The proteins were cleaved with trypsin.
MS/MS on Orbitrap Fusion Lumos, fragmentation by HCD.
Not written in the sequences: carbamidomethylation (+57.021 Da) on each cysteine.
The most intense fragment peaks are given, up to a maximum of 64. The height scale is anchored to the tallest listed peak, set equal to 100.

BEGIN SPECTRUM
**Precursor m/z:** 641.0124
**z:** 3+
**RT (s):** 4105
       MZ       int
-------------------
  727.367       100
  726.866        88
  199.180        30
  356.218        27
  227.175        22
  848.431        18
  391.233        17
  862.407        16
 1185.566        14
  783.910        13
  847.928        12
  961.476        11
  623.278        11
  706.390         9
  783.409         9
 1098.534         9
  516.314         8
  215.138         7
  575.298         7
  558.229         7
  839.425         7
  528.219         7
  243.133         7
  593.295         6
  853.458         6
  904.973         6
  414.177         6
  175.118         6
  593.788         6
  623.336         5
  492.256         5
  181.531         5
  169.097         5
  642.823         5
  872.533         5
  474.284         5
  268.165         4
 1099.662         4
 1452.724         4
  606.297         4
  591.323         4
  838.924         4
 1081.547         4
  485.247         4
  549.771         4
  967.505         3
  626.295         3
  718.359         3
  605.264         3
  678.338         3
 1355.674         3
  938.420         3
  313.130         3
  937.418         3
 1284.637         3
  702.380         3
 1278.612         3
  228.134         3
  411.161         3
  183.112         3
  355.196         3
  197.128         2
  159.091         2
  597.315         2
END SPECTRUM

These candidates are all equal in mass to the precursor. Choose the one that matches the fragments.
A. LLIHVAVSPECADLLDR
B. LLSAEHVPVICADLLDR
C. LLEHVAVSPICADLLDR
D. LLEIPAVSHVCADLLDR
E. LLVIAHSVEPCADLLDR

D
Matched b and y ions stand at 6 for A, 6 for B, 8 for C, 18 for D and 6 for E.

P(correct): 99%
Annotation: 169.097 [int(PA)], 175.118 [y1], 199.180 [a2], 215.138 [int(LE-CO)], 227.175 [b2], 243.133 [int(LE)], 268.165 [int(PAV)], 355.196 [int(PAVS)], 356.218 [b3], 492.256 [int(PAVSH)], 516.314 [y4], 549.771 [y9^2+], 591.323 [int(PAVSHV)], 642.823 [y11^2+], 678.338 [y12^2+], 702.380 [y6], 718.359 [y13-NH3^2+], 726.866 [y13^2+], 727.367 [y13^2+ 13C], 783.409 [y14^2+], 783.910 [y14^2+ 13C], 838.924 [y15-H2O^2+], 839.425 [y15-H2O^2+ 13C], 847.928 [y15^2+], 848.431 [y15^2+ 13C], 862.407 [y7], 961.476 [y8], 1098.534 [y9], 1185.566 [y10], 1284.637 [y11], 1355.674 [y12], 1452.724 [y13]